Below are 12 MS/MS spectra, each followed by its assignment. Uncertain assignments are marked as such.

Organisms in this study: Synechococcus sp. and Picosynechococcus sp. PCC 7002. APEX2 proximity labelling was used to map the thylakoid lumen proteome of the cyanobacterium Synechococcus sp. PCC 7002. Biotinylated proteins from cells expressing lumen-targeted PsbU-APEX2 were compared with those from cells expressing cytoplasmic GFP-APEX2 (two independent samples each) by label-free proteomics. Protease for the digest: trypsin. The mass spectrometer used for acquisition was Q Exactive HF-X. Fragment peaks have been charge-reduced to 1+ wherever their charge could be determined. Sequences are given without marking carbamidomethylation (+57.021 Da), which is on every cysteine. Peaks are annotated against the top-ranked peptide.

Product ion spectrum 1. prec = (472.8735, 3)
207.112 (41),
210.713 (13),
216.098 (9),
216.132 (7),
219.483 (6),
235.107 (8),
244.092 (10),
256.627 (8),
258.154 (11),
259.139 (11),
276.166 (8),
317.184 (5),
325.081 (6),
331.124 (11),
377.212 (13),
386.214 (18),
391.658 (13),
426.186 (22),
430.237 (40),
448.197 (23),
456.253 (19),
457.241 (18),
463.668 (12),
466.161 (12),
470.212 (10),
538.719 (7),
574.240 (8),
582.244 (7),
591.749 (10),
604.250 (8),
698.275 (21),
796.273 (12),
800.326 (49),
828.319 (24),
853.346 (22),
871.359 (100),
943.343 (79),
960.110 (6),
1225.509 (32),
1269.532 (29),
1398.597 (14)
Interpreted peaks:
- 276.166: y2+ +TR
- 377.212: y3+ +T
- 470.212: y8++
- 591.749: y10++ +QD
- 1269.532: y11+ +S
- 235.107: b2+ +FS
- 943.343: b8+
- 258.154: y2-H2O+
- 259.139: y2-NH3+
- 456.253: y4-H2O+
- 457.241: y4-NH3+
- 207.112: a2+
- 331.124: int(SQD)
- 466.161: int(LAQD(ca))
Best candidate: FSQDLAQDPTTR and a calcium ion in place of two protons (+37.947 Da), position not fixed by the fragments (very likely)

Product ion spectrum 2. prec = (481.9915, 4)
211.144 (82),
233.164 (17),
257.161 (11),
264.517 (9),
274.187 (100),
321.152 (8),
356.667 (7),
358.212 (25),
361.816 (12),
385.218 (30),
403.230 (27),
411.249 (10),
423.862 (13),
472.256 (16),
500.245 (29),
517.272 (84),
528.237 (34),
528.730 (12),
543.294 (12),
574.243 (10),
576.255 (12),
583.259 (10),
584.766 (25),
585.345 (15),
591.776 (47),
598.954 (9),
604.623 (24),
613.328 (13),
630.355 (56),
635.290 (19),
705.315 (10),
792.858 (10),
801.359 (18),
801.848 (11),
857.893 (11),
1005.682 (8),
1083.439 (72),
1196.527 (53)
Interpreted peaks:
- 274.187: y2+ +VR
- 403.230: y3+ +E
- 517.272: y4+ +N
- 630.355: y5+ +L
- 591.776: y10++
- 635.290: y11++ +S
- 801.359: y14++ +FNA
- 857.893: y15++ +L
- 211.144: b2+ +LP
- 585.345: b5+ +LFN
- 1196.527: b11+
- 257.161: y2-NH3+
- 385.218: y3-H2O+
- 500.245: y4-NH3+
- 613.328: y5-NH3+
- 583.259: y10-NH3++
- 792.858: y14-NH3++
- 358.212: int(PLF)
- 472.256: int(PLFN)
- 543.294: int(PLFNA)
Best candidate: LPLFNASSAQEVLNEVR, carrying a calcium ion in place of two protons (+37.947 Da) at an undetermined site (very likely)
From protein: Ribulose bisphosphate carboxylase small subunit (cbbS, Q44178)

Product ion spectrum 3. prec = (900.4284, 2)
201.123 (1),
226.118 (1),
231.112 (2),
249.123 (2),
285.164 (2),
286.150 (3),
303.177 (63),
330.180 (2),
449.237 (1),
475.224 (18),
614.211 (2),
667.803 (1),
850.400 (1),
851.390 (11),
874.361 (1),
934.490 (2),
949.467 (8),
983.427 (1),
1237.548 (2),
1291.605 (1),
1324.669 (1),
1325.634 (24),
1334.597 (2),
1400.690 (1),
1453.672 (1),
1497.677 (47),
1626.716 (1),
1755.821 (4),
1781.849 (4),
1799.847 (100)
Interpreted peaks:
- 303.177: y2+ +QR
- 475.224: y4+ +GD
- 850.400: y7+ +FID
- 949.467: y8+ +V
- 249.123: b2+ +FT
- 449.237: b4+ +VT
- 851.390: b8+
- 1325.634: b12+
- 1497.677: b14+ +GD
- 285.164: y2-H2O+
- 286.150: y2-NH3+
- 1237.548: y11-NH3+
- 1334.597: y12-NH3+
- 667.803: y12-NH3++
- 231.112: b2-H2O+
- 330.180: b3-H2O+
- 1799.847: precursor+
- 201.123: int(TV)
Best candidate: FTVTPPADVFIDGDQR plus a sodium ion in place of a proton (+21.982 Da), site not determined (toss-up)

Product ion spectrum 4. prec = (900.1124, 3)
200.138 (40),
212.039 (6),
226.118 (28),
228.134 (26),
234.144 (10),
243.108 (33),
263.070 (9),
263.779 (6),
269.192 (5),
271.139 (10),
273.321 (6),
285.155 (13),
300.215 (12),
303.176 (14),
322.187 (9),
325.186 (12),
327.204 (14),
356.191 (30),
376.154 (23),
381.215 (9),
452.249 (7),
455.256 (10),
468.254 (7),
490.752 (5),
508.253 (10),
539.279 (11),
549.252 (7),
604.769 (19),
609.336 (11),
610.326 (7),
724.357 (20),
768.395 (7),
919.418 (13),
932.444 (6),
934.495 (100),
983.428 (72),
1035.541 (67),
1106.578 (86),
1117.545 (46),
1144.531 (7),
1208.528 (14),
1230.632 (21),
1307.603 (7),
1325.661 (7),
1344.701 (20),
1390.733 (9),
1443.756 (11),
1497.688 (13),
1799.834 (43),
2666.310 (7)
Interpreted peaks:
- 234.144: y2+ +SK
- 381.215: y3+ +F
- 452.249: y4+ +A
- 539.279: y5+ +S
- 610.326: y6+ +A
- 724.357: y7+ +N
- 934.495: y9+ +PI
- 1035.541: y10+ +T
- 1106.578: y11+ +A
- 1390.733: y14+ +GNL
- 263.070: b2+ +M(ox)D
- 376.154: b3+ +I
- 983.428: b9+
- 1208.528: b11+ +PQ
- 604.769: b11++
- 1307.603: b12+ +V
- 919.418: b9-CH4SO+
- 1144.531: b11-CH4SO+
- 200.138: int(QV-CO)
- 226.118: int(PQ)
- 228.134: int(QV)
- 271.139: int(VGN)
- 285.155: int(QVG)
- 325.186: int(PQV)
- 356.191: int(GNLA)
- 609.336: int(PQVGNL)
Best candidate: M(ox)DIIQHGGDPQVGNLATPINASAFSK via the M+1 peak (near certain)
Explained intensity: 67%
From protein: Photosystem I reaction center subunit XI (psaL, Q54753)
Order not fixed by the main ion series: M1-D2, I4-D9, P10-Q11, G13-L15, P18-I19, S25-K26

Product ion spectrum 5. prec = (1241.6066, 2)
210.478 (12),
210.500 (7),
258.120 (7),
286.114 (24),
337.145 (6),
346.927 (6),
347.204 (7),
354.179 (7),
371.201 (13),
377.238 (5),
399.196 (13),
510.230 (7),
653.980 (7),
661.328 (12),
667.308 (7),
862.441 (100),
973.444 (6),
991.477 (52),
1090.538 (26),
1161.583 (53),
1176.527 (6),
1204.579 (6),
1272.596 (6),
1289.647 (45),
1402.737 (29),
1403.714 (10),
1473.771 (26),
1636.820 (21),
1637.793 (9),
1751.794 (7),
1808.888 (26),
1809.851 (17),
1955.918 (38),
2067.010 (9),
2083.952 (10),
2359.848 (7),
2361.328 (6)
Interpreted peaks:
- 347.204: y3+ +TAR
- 862.441: y7+
- 991.477: y8+ +E
- 1090.538: y9+ +V
- 1161.583: y10+ +A
- 1289.647: y11+ +Q
- 1402.737: y12+ +L
- 1473.771: y13+ +A
- 1636.820: y14+ +Y
- 1808.888: y16+ +GD
- 1955.918: y17+ +F
- 286.114: b3+ +GNN
- 399.196: b4+ +I
- 661.328: y5-NH3+
- 2067.010: y18-NH3+
- 1204.579: y21-NH3++
- 510.230: b5-NH3+
- 1176.527: b11-NH3+
- 258.120: a3+
- 371.201: a4+
Best candidate: GNNIQFGDYALQAVEPSW(diox)ITAR (very likely)
Precursor error: +2.5 ppm
Explained intensity: 79%
From protein: Large ribosomal subunit protein uL16 (rplP, B1XJT2)
Order not fixed by the main ion series: G1-N3, G7-D8, P16-I19, T20-R22

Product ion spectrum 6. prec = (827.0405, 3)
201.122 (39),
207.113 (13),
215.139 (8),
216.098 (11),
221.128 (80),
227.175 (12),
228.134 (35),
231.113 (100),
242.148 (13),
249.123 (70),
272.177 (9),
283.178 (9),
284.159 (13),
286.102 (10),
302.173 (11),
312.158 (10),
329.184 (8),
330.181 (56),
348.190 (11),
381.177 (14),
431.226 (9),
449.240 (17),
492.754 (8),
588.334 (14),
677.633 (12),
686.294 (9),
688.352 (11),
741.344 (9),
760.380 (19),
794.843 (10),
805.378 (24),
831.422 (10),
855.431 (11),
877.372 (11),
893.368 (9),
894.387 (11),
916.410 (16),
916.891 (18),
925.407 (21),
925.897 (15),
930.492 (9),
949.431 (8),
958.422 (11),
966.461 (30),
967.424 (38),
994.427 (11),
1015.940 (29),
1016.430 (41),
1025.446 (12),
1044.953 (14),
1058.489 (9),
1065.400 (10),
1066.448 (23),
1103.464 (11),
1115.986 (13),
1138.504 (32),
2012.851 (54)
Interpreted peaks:
- 966.461: y8+
- 1138.504: y10+ +GD
- 967.424: y17++
- 1015.940: y18++ +P
- 1066.448: y19++ +T
- 1115.986: y20++ +V
- 249.123: b2+ +FT
- 348.190: b3+ +V
- 449.240: b4+ +T
- 949.431: y8-NH3+
- 958.422: y17-H2O++
- 2012.851: y18-H2O+
- 231.113: b2-H2O+
- 330.181: b3-H2O+
- 431.226: b4-H2O+
- 221.128: a2+
- 201.122: int(TV)
- 216.098: int(NT)
- 228.134: int(LN)
- 329.184: int(LNT)
Best candidate: FTVTPPADVFIDGDQRLNTGDY plus a calcium ion in place of two protons (+37.947 Da), site not determined (toss-up)

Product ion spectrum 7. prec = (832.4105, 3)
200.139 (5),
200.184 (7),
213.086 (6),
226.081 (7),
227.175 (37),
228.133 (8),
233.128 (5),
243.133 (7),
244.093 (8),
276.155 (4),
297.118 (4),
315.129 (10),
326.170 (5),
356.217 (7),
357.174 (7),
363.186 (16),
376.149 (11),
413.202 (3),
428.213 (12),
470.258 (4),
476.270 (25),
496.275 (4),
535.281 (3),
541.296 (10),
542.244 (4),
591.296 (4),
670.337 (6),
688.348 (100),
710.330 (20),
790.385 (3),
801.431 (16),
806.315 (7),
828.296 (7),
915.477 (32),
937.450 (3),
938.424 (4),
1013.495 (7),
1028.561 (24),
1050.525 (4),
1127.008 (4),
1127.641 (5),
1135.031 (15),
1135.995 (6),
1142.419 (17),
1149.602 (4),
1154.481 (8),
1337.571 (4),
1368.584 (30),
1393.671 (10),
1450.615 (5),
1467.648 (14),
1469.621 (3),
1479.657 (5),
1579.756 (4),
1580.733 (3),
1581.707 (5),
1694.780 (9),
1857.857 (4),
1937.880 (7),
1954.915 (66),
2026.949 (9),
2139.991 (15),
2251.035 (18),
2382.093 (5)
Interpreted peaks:
- 276.155: y2+ +EK
- 363.186: y3+ +S
- 476.270: y4+ +L
- 591.296: y5+ +D
- 688.348: y6+ +P
- 801.431: y7+ +I
- 915.477: y8+ +N
- 1028.561: y9+ +L
- 1127.641: y10+ +V
- 1393.671: y12+ +E(na)D
- 1579.756: y14+ +SV
- 790.385: y14++
- 1857.857: y16+ +YD
- 1954.915: y17+ +P
- 1013.495: y18++ +A
- 2139.991: y19+ +N
- 1135.031: y20++ +E
- 2382.093: y21+ +I
- 227.175: b2+ +II
- 356.217: b3+ +E
- 470.258: b4+ +N
- 541.296: b5+ +A
- 1368.584: b12+
- 1467.648: b13+ +V
- 1580.733: b14+ +L
- 1694.780: b15+ +N
- 670.337: y6-H2O+
- 1937.880: y17-NH3+
- 2251.035: y20-H2O+
- 1450.615: b13-NH3+
- 200.139: int(LN-CO)
- 213.086: int(PD)
- 226.081: int(EN-H2O)
- 228.133: int(LN)
- 243.133: int(IE)
- 244.093: int(EN)
- 297.118: int(ENA-H2O)
- 315.129: int(ENA)
- 326.170: int(IPD)
- 357.174: int(IEN)
- 376.149: int(PYD)
- 413.202: int(PDLS)
- 428.213: int(IENA)
- 542.244: int(PDLSE)
Best candidate: IIENAPYDSVEDVLNIPDLSEK with a sodium ion in place of a proton (+21.982 Da); the site is not settled (very likely)
From protein: Photosystem II extrinsic protein U (psbU, P74765)

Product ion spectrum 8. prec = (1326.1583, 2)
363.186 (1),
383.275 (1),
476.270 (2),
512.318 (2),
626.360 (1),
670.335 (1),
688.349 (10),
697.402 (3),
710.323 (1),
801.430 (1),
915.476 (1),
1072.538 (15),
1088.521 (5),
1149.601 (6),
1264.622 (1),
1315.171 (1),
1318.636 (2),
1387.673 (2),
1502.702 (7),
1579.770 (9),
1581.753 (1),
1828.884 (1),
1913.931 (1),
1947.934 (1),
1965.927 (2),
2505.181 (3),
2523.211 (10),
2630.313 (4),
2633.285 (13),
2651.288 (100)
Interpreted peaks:
- 363.186: y3+ +SEK
- 476.270: y4+ +L
- 710.323: y6+ +PD(na)
- 1149.601: y10+
- 1264.622: y11+ +D
- 1579.770: y14+ +SVE
- 383.275: b3+ +RII
- 512.318: b4+ +E
- 626.360: b5+ +N
- 697.402: b6+ +A
- 1072.538: b9+ +PYD
- 1387.673: b12+ +SVE
- 1502.702: b13+ +D
- 1828.884: b16+ +VLN
- 1088.521: b19++ +IPD(na)
- 2505.181: b22+ +LSE
- 688.349: y12-H2O++
- 2651.288: precursor+
Best candidate: RIIENAPYDSVEDVLNIPDLSEK with a sodium ion in place of a proton (+21.982 Da) (unlocalised) (very likely)
From protein: Photosystem II extrinsic protein U (psbU, P74765)

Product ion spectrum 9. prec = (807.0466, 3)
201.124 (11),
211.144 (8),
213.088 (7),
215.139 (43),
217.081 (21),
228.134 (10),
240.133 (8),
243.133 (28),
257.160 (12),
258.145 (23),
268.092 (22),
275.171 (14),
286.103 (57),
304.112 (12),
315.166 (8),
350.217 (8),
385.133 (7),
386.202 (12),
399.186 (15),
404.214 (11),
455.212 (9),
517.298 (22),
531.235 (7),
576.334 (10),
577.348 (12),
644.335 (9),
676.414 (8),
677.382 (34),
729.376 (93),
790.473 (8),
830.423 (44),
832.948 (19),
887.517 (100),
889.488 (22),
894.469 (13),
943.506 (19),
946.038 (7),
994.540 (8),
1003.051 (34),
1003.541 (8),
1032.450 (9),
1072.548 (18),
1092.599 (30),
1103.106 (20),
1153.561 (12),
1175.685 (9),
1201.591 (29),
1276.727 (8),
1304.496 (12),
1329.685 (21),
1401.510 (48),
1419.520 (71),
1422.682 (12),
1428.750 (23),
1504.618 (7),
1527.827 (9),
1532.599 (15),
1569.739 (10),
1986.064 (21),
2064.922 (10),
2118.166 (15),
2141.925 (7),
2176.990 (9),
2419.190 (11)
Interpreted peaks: -
Best candidate: none found

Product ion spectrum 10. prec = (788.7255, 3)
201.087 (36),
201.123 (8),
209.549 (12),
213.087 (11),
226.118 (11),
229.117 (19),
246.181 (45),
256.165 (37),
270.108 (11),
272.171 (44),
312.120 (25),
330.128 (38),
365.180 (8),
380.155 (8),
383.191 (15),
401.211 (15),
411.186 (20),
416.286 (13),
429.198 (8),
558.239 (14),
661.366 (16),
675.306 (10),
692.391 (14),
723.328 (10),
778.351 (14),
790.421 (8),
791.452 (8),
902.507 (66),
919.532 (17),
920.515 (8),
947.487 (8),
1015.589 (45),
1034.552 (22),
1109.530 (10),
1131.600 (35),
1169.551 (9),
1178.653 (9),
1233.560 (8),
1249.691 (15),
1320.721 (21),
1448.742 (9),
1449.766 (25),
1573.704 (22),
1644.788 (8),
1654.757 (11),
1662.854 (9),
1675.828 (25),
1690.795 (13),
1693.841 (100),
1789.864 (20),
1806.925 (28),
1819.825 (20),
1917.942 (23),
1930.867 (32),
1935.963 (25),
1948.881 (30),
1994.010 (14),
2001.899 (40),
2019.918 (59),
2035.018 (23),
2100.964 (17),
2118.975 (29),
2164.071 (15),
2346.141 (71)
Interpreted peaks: -
Best candidate: no peptide assigned

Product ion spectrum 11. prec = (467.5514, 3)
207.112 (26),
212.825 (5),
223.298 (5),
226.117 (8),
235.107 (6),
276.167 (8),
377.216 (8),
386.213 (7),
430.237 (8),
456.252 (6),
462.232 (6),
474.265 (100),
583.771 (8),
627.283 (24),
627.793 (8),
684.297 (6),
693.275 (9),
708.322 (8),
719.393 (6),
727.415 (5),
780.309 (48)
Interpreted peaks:
- 276.167: y2+ +TR
- 377.216: y3+ +T
- 474.265: y4+ +P
- 462.232: y8++
- 583.771: y10++ +QD
- 627.283: y11++ +S
- 235.107: b2+ +FS
- 456.252: y4-H2O+
- 207.112: a2+
Best candidate: FSQDLAQDPTTR and a sodium ion in place of a proton (+21.982 Da), position not fixed by the fragments (very likely)

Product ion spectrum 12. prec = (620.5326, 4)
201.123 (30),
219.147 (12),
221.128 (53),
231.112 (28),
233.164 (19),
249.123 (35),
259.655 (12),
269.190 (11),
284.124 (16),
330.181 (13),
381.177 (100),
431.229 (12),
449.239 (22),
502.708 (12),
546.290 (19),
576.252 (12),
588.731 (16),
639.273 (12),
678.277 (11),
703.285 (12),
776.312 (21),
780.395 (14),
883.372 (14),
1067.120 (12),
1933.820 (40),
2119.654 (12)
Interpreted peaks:
- 502.708: y8++
- 588.731: y10++ +GD
- 883.372: y15++
- 1933.820: y17+ +PA
- 249.123: b2+ +FT
- 449.239: b4+ +VT
- 546.290: b5+ +P
- 231.112: b2-H2O+
- 330.181: b3-H2O+
- 431.229: b4-H2O+
- 221.128: a2+
- 201.123: int(TV)
- 284.124: int(PAD)
- 381.177: int(PPAD)
Best candidate: FTVTPPADVFIDGDQRLNTGDY plus a calcium ion in place of two protons (+37.947 Da), site not determined (toss-up)